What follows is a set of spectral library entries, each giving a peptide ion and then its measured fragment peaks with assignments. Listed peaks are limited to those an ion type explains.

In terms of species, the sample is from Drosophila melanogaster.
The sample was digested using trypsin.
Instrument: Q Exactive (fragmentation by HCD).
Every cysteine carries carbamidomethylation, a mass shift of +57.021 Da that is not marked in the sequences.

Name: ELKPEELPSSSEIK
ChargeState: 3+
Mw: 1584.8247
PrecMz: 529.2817
ions:
  - [102.055, 34, "a1"]
  - [129.102, 100, "y1-H2O"]
  - [130.087, 25, "y1-NH3"]
  - [147.113, 39, "y1"]
  - [215.139, 23, "a2"]
  - [225.123, 8, "b2-H2O"]
  - [243.132, 7, "b2"]
  - [260.197, 34, "y2"]
  - [272.124, 7, "internal PSS"]
  - [286.103, 11, "internal SSE-H2O"]
  - [299.167, 6, "b5^2"]
  - [304.114, 11, "internal SSE"]
  - [353.218, 7, "b3-H2O"]
  - [359.157, 7, "internal PSSS"]
  - [371.229, 12, "b3"]
  - [372.175, 6, "internal EEL"]
  - [374.197, 14, "y7^2"]
  - [391.146, 13, "internal SSSE"]
  - [469.228, 14, "internal PEEL"]
  - [488.198, 31, "internal PSSSE"]
  - [563.303, 18, "y5"]
  - [579.316, 20, "b5-H2O"]
  - [597.326, 10, "b5"]
  - [601.285, 8, "internal PSSSEI"]
  - [650.336, 44, "y6"]
  - [708.354, 18, "b6-H2O"]
  - [726.369, 16, "b6"]
  - [729.382, 7, "y7-H2O"]
  - [747.389, 48, "y7"]
Confidence in the match: 0.99

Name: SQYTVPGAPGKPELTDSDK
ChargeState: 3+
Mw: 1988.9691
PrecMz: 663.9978
ions:
  - [101.072, 18, "Q immonium"]
  - [129.102, 86, "y1-H2O"]
  - [130.087, 15, "y1-NH3"]
  - [136.076, 51, "Y immonium"]
  - [147.113, 28, "y1"]
  - [198.088, 6, "b2-H2O"]
  - [199.071, 18, "b2-NH3"]
  - [216.098, 100, "b2"]
  - [226.119, 46, "internal PGA"]
  - [262.139, 10, "y2"]
  - [283.176, 67, "internal PGK"]
  - [323.172, 6, "internal PGAP"]
  - [331.163, 6, "y3-H2O"]
  - [340.186, 12, "internal PEL"]
  - [349.171, 24, "y3"]
  - [354.216, 6, "internal APGK"]
  - [462.199, 15, "b4-H2O"]
  - [464.199, 12, "y4"]
  - [556.262, 16, "internal PELTD"]
  - [565.247, 17, "y5"]
  - [593.804, 7, "y11^2"]
  - [678.333, 17, "y6"]
  - [706.360, 8, "y14^2"]
  - [886.411, 10, "y8-H2O"]
  - [904.426, 73, "y8"]
  - [1089.544, 10, "y10"]
  - [1186.587, 31, "y11"]
Confidence in the match: 0.99

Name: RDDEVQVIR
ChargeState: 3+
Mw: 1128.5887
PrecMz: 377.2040
ions:
  - [101.071, 21, "Q immonium"]
  - [102.055, 13, "E immonium"]
  - [175.119, 83, "y1"]
  - [271.178, 17, "y2-NH3"]
  - [288.202, 14, "y2"]
  - [387.161, 100, "b3"]
  - [387.271, 32, "y3"]
  - [488.212, 42, "a4"]
  - [498.299, 26, "y4-NH3"]
  - [515.328, 21, "y4"]
  - [516.204, 97, "b4"]
Confidence in the match: 0.99

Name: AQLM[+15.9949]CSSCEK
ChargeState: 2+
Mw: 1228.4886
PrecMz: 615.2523
ions:
  - [101.072, 14, "Q immonium"]
  - [129.102, 27, "y1-H2O"]
  - [130.086, 21, "y1-NH3"]
  - [147.113, 17, "y1"]
  - [183.077, 56, "b2-NH3"]
  - [200.102, 100, "b2"]
  - [242.150, 18, "internal QL"]
  - [258.145, 17, "y2-H2O"]
  - [290.080, 15, "internal CE"]
  - [313.186, 16, "b3"]
  - [436.186, 38, "y3"]
  - [523.219, 21, "y4"]
  - [610.247, 37, "y5"]
  - [770.272, 36, "y6"]
  - [853.315, 35, "y7-CH4SO"]
  - [966.404, 21, "y8-CH4SO"]
Confidence in the match: 0.99

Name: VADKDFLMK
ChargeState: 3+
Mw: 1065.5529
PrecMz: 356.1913
ions:
  - [101.108, 3, "K immonium"]
  - [104.053, 13, "M immonium"]
  - [120.081, 10, "F immonium"]
  - [129.102, 100, "y1-H2O"]
  - [130.086, 41, "y1-NH3"]
  - [143.118, 11, "a2"]
  - [147.113, 51, "y1"]
  - [171.113, 5, "b2"]
  - [199.108, 4, "b4-NH3^2"]
  - [260.144, 3, "y2-H2O"]
  - [278.153, 16, "y2"]
  - [315.166, 2, "internal ADK"]
  - [359.156, 4, "internal DKD"]
  - [376.189, 7, "internal DFL"]
  - [391.237, 3, "y3"]
  - [396.220, 2, "b4-H2O"]
  - [430.193, 6, "internal ADKD"]
  - [538.304, 3, "y4"]
  - [635.324, 2, "y5-H2O"]
  - [653.332, 7, "y5"]
Confidence in the match: 0.99